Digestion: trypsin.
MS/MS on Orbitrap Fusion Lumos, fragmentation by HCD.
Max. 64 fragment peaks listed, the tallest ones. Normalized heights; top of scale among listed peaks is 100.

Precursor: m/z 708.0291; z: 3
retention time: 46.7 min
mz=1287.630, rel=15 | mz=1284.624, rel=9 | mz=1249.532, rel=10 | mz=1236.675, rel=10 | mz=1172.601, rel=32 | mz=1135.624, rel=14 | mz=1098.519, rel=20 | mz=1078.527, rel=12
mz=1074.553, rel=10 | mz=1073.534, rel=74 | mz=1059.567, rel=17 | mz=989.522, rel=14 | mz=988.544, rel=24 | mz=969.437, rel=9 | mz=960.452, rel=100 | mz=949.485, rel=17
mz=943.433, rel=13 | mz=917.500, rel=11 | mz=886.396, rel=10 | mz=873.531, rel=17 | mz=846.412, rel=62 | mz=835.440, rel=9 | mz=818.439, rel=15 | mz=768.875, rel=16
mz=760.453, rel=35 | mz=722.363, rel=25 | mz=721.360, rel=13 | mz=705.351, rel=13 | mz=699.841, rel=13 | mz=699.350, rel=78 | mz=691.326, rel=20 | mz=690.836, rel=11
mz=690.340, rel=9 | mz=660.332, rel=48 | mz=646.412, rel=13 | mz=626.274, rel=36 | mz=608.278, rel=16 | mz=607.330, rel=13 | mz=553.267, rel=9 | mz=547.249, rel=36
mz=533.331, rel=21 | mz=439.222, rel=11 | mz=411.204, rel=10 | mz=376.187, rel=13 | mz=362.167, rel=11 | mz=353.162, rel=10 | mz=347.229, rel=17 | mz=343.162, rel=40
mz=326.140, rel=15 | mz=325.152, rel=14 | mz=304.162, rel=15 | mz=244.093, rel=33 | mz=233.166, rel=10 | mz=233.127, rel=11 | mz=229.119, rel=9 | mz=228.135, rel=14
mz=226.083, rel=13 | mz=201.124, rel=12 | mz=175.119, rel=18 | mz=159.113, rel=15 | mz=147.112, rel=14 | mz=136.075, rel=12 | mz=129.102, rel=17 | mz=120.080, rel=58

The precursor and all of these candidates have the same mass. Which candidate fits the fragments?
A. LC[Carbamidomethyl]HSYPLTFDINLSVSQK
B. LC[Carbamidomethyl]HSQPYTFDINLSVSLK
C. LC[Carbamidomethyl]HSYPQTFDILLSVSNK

(B)
The counts of b and y ions that match are 1 for A, 12 for B and 7 for C.

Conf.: firm
Fragment ions: 147.112: y1, 347.229: y3, 533.331: y5, 646.412: y6, 760.453: y7, 873.531: y8, 1135.624: y10, 1236.675: y11, 626.274: b5, 362.167: b6^2+, 886.396: b7, 1249.532: b10, 129.102: y1-H2O, 353.162: b6-H2O^2+, 969.437: b8-H2O, 343.162: DIN internal, 376.187: FDI internal, 120.080: immonium F, 136.075: immonium Y